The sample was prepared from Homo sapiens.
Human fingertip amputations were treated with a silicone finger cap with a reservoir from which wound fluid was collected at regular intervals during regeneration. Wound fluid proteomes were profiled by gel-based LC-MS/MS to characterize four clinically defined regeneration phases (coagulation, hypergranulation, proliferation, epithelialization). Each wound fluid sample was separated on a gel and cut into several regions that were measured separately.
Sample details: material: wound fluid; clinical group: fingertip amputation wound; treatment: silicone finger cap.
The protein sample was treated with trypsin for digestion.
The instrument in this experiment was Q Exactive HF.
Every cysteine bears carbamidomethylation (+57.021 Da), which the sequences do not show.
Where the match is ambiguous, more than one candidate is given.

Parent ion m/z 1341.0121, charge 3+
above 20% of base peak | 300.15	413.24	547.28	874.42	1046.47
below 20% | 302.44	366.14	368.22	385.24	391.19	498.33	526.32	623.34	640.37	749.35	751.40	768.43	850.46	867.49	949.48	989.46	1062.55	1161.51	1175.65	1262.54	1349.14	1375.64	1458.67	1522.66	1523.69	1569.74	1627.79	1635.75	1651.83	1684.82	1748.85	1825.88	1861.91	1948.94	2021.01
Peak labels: y3 = 391.19 | y5 = 547.28 | y8 = 874.42 | y9 = 989.46 | y10 = 1046.47 | y11 = 1161.51 | y12 = 1262.54 | y13 = 1375.64 | y14 = 1522.66 | y15 = 1635.75 | y16 = 1748.85 | y17 = 1861.91 | y18 = 1948.94 | y25^2 = 1349.14 | b3 = 300.15 | b4 = 413.24 | b5 = 526.32 | b6 = 640.37 | b7 = 768.43 | b8 = 867.49 | y14-CH4SO = 1458.67 | b6-NH3 = 623.34 | b7-NH3 = 751.40 | b8-NH3 = 850.46 | a4 = 385.24 | a5 = 498.33
Top candidate: GIEILNQVQESLPELSNHASILIM(ox)LTDGDPTEGVTDR
Confidence: very strong
Also possible: n/a
Elemental formula: C171H282N46O63S | Precursor error: +3.7 ppm | Share of listed intensity explained: 83% | Bonds covered: 20 of 36 | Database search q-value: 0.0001 | Order not fixed by the main ion series: G1-E3, Q9-L12, P13-A19, P30-E32, G33-V34, T35-R37